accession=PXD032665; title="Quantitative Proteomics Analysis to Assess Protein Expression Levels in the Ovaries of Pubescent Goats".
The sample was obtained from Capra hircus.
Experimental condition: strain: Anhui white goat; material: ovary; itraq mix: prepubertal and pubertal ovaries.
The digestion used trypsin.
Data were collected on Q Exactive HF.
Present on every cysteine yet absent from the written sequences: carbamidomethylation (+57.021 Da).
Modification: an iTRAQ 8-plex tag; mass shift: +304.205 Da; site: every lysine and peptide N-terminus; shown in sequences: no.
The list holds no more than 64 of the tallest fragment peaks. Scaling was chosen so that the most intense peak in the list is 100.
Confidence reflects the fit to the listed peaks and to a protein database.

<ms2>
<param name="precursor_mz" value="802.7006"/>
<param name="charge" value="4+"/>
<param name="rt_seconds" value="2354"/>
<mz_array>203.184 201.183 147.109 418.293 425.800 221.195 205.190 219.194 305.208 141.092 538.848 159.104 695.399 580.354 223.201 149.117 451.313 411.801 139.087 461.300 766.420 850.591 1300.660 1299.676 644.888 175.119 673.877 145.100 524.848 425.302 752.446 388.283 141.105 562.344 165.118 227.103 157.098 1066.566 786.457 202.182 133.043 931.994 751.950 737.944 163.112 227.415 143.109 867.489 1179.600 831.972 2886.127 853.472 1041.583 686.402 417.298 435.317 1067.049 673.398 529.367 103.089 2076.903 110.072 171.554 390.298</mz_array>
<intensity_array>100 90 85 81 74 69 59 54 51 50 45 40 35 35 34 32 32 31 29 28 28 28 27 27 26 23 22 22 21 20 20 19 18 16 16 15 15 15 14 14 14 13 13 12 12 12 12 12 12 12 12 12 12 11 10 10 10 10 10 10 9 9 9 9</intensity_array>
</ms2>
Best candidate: LKPEPDTLCAEFKADEK (secure, 99%)
Modifications: only the fixed ones; Calculated mass: 3206.7932 Da; Precursor mass error: -6.2 ppm; Matched intensity: 34%; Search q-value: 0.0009
Ion assignments: 133.043 immonium C(cam); 305.208 whole tag; 390.298 a1; 418.293 b1; 425.800 b2++; 451.313 y1; 538.848 b4++; 562.344 y2-H2O; 580.354 y2; 644.888 b6++; 673.398 y6++; 686.402 b7-H2O++; 695.399 y3; 751.950 b8++; 752.446 b8++ isotope; 766.420 y4; 831.972 b9++; 850.591 b2; 867.489 b10++; 931.994 b11++; 1066.566 y13++; 1179.600 y15++